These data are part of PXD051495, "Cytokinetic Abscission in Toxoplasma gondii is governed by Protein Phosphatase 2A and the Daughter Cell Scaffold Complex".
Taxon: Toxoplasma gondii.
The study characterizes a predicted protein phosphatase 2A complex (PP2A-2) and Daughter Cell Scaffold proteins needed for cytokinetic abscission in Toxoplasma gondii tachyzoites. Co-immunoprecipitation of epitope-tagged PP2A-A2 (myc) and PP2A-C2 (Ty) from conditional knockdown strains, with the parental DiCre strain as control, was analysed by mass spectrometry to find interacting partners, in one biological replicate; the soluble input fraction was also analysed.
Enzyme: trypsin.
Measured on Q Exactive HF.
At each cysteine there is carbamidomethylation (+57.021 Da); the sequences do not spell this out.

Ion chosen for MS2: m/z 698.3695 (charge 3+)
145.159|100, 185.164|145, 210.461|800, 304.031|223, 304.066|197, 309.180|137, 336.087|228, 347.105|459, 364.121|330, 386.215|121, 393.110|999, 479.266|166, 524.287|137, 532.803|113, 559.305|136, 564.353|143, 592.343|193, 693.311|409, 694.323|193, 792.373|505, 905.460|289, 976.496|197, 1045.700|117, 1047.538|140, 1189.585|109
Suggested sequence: IVEHLPQTQAAIVCFPNR
Confidence in the match: 90%
Other contenders: nothing close
Formula: C93H149N27O26S; Calculated monoisotopic mass: 2092.0888 Da; Cleavages seen: 8 of 17; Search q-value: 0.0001
Fragment matches: 185.164 a2, 386.215 y3, 479.266 b4, 559.305 b10++, 564.353 a5, 592.343 b5, 693.311 y5, 792.373 y6, 905.460 y7, 976.496 y8, 1047.538 y9